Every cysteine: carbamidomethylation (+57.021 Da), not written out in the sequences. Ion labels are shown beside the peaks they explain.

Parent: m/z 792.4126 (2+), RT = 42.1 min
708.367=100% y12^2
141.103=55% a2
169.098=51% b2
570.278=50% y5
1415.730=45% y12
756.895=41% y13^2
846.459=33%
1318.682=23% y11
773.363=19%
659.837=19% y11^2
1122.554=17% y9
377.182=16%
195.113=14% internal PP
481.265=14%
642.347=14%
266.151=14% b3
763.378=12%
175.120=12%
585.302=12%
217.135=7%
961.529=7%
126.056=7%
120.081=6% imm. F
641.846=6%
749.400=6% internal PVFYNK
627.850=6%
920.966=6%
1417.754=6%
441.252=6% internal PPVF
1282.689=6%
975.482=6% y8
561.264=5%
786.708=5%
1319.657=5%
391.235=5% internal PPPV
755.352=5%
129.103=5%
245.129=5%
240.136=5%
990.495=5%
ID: APPPVFYNKPPEID (90%)
Mods: none
Chemical formula: C76H110N16O21
Bond coverage: 6 of 13
Source protein: Drebrin (DBN1, Q16643)
Position in protein: 616-629
Species: Homo sapiens
Measured neutral mass: 1582.811 Da
Order not fixed by the main ion series: P4-V5, Y7-K9, P10-D14

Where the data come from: Source organism: Homo sapiens. Tandem mass spectra were obtained by HCD.